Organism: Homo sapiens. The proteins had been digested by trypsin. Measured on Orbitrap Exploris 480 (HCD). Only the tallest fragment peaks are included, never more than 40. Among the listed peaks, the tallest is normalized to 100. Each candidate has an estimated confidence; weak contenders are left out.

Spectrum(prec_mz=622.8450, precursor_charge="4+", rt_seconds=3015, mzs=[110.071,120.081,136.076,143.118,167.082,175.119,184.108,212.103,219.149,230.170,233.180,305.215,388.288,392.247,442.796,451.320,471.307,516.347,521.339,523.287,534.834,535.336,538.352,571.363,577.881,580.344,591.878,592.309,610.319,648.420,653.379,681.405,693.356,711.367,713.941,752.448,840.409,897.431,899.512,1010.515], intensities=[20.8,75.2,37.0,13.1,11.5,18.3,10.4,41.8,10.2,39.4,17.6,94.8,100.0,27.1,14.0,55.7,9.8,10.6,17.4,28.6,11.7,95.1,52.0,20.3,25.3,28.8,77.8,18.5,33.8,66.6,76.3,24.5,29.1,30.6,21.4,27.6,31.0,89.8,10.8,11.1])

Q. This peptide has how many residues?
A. Length: 14 residues.

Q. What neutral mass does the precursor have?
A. It comes to 2487.351 Da, via (m/z − 1.00728) × 4.

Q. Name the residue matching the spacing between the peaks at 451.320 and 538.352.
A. The distance between the peaks is 87.032, which fits the residue mass of serine (S), 87.032.

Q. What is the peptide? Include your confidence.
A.
* (tmtpro)-SMSTEGLM(ox)K(tmtpro)FVDSK(tmtpro) (confidence 0.99)

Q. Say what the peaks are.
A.
- imm. F, 120.081
- whole tag, 305.215
- b1, 392.247
- y1, 451.320
- b2, 523.287
- y2, 538.352
- internal M(ox)K(tmtpro), 580.344
- b3-H2O, 592.309
- b3, 610.319
- y3, 653.379
- b4-H2O, 693.356
- b4, 711.367
- y4, 752.448
- b5, 840.409
- b6, 897.431
- y5, 899.512
- b7, 1010.515

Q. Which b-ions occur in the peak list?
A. b1, b2, b3, b4, b5, b6 and b7.

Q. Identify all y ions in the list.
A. y1, y2, y3, y4 and y5.

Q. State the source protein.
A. Citrate synthase, mitochondrial (CS, O75390), residues 451 to 464.

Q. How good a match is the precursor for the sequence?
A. theoretical_mz=622.8456; error=-1.0 ppm.